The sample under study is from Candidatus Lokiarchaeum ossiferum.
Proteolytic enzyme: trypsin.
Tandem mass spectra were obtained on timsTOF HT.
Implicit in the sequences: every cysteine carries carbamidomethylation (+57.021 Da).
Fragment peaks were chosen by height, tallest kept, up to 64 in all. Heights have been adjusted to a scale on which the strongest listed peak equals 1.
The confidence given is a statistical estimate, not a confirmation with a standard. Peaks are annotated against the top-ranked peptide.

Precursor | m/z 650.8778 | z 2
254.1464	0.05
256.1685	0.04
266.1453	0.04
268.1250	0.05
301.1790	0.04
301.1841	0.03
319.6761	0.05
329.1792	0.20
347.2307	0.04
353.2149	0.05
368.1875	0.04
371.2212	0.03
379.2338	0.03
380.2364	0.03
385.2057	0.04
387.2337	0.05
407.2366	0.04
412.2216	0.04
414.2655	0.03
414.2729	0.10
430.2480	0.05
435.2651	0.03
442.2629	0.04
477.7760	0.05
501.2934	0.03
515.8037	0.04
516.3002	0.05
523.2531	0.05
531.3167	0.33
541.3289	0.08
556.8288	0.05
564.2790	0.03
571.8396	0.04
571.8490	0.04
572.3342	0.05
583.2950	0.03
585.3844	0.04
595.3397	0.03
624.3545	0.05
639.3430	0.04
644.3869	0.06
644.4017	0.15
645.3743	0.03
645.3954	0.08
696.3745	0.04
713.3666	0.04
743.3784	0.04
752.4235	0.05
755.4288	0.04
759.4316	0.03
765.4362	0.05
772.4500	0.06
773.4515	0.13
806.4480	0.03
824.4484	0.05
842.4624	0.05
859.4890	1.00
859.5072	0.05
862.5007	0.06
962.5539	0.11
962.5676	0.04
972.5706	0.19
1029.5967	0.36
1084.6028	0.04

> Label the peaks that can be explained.
ion	m/z
y3	347.2307
y5	531.3167
y6	644.4017
y7	772.4500
y8	859.4890
y8 2+	430.2480
y9	972.5706
y10	1029.5967
y11 2+	571.8396
b4	329.1792
b5	442.2629
y7-NH3	755.4288
y8-NH3	842.4624
y9-H2O 2+	477.7760
b3-H2O	254.1464
b7-H2O	639.3430
b8-H2O	752.4235
a5	414.2729
internal LPSS	385.2057

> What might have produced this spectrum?
ASLGISQLPSSLK
Est. probability: 99%